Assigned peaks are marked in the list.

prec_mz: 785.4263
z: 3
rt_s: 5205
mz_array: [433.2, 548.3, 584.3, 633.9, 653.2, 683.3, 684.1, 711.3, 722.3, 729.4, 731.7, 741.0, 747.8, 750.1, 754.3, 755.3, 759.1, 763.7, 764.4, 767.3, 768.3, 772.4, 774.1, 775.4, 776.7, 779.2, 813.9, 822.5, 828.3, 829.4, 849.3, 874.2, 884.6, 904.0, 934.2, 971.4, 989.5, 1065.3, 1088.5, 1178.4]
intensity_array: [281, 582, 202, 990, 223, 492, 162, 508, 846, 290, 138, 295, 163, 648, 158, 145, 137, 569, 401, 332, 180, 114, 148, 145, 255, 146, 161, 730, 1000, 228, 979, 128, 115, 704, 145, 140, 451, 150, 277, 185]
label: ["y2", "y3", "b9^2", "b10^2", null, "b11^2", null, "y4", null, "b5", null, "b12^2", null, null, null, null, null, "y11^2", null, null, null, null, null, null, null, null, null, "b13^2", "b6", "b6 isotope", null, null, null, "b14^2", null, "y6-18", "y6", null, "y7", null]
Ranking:
  [+229.1629]-SVLAEVPNQVVDYYN[+0.9840]GK[+229.1629], firm, 99%
Modified residues: a TMT 6/10/11-plex tag on the N-terminus, deamidation on N15 and a TMT 6/10/11-plex tag on K17; Precursor mass error: -0.0 ppm; Cleavages seen: 9 of 16; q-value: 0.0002; Protein match: Copine-4 (Cpne4, Q8BLR2); Residues: 522-538; Observed mass: 2353.257 Da

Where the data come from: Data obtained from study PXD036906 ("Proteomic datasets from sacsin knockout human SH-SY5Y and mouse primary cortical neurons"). In terms of species, the sample is from Mus musculus. Lysates acetone precipitated, reduced, alkylated, trypsin digested, TMT labelled and mixed, high pH reversed-phase fractionated into 24 concatenated fractions; nanoLC C18 on Orbitrap Fusion Lumos in SPS-MS3 mode. Digestion of the proteins employed trypsin. The peptide ions were fragmented by CID. The fragment scans are low resolution (about ±0.5 m/z).